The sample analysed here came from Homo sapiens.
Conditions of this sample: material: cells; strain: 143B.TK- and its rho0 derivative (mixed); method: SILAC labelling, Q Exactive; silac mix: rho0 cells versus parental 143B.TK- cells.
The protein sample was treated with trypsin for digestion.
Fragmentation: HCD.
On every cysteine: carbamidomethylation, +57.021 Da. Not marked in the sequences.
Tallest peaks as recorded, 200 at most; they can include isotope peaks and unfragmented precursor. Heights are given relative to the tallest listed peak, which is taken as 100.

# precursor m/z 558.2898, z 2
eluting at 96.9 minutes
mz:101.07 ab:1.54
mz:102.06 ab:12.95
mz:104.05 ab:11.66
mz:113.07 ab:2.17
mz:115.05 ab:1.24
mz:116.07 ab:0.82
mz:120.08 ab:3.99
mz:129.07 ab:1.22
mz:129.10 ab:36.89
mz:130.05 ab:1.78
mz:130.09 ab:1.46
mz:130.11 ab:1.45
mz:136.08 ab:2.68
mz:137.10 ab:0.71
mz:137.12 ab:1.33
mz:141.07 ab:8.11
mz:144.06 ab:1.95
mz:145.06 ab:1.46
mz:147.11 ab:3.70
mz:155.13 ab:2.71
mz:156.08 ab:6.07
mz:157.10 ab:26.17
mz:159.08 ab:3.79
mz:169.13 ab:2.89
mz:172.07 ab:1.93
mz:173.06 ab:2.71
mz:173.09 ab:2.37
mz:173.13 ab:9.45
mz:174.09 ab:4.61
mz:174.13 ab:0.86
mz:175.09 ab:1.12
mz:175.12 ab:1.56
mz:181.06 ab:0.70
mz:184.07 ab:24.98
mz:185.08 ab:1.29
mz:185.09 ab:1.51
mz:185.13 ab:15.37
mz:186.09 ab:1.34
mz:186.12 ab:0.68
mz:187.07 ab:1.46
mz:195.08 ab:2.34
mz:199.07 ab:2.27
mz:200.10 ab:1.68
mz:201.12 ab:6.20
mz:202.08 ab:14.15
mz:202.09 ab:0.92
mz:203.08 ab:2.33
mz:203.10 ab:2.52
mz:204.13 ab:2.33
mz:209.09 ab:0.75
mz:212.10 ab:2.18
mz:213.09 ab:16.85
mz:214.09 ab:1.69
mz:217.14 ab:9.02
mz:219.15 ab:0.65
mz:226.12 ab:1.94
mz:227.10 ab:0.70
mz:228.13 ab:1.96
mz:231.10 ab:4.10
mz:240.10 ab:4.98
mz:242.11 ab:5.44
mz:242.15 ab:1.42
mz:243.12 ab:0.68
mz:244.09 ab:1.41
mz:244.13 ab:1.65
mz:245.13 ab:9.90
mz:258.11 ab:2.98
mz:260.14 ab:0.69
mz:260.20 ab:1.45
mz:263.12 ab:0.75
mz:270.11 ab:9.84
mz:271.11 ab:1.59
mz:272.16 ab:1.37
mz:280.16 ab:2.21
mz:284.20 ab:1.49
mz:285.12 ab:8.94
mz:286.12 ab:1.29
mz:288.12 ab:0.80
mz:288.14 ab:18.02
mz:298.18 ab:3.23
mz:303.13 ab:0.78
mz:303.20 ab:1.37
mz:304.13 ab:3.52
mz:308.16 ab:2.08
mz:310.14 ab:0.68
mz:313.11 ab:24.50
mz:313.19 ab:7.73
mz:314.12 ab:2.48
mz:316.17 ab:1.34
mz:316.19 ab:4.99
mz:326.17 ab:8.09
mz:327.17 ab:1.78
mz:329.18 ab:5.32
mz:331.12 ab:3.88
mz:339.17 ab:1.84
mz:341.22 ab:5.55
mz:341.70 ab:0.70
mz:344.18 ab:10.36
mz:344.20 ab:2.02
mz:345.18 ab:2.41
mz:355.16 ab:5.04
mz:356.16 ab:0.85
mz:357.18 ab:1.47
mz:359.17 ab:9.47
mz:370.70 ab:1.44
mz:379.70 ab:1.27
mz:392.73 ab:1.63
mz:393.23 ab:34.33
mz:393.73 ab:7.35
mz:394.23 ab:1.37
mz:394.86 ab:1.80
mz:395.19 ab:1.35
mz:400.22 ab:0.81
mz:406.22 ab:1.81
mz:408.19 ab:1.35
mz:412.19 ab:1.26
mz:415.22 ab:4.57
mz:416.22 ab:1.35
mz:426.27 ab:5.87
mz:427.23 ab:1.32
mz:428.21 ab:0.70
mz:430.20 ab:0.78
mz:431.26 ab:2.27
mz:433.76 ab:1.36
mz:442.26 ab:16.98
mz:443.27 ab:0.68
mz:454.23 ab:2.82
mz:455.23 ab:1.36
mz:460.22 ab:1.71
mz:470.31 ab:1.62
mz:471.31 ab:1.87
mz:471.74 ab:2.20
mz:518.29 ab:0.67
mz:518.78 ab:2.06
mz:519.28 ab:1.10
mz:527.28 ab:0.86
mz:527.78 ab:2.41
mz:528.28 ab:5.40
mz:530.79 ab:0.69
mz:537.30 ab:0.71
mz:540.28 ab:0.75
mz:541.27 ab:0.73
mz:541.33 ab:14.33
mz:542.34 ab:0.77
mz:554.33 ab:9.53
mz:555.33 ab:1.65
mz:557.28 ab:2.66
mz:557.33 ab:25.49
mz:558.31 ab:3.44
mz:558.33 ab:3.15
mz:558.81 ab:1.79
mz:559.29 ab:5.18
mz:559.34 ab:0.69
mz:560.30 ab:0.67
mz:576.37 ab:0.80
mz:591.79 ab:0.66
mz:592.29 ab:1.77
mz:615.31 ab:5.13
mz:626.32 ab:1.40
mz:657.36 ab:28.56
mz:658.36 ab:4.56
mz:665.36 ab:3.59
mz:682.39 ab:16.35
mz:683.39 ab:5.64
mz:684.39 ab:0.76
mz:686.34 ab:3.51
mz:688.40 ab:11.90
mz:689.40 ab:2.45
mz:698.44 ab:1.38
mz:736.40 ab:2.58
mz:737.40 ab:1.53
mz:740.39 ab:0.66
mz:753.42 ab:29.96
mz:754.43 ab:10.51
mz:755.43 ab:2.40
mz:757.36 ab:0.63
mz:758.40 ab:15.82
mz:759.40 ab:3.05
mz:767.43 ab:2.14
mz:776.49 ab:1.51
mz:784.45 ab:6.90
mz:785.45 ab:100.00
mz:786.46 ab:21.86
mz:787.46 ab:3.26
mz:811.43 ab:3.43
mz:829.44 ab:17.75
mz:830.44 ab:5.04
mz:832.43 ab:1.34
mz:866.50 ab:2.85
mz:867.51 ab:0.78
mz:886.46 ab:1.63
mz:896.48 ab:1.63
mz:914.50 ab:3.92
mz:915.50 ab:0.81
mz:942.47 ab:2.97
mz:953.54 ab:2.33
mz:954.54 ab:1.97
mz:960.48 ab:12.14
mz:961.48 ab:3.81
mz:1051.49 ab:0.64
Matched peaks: immonium Q 101.07 | immonium E 102.06 | immonium M 104.05 | y1-H2O 129.10 | y1-NH3 130.09 | y1-H2O iso1 130.11 | y1 147.11 | y2-H2O 186.12 | y2 204.13 | y3 303.20 | y6++ 329.18 | y7-H2O++ 370.70 | y7++ 379.70 | y8-H2O++ 406.22 | y4 431.26 | y9-H2O++ 471.74 | y5 560.30 | y6 657.36 | y6 iso1 658.36 | y7-H2O 740.39 | y7 758.40 | y7 iso1 759.40 | y8-H2O 811.43 | y8 829.44 | y8 iso1 830.44 | y9-H2O 942.47 | y9 960.48 | y9 iso1 961.48
Ranking:
1. [Acetyl]-IMATPEQVGK, highly likely, 90%
Elemental formula: C48H82N12O16S | Calculated mass: 1114.5692 Da | Backbone bonds with an ion: 9 of 9 | Organism: Homo sapiens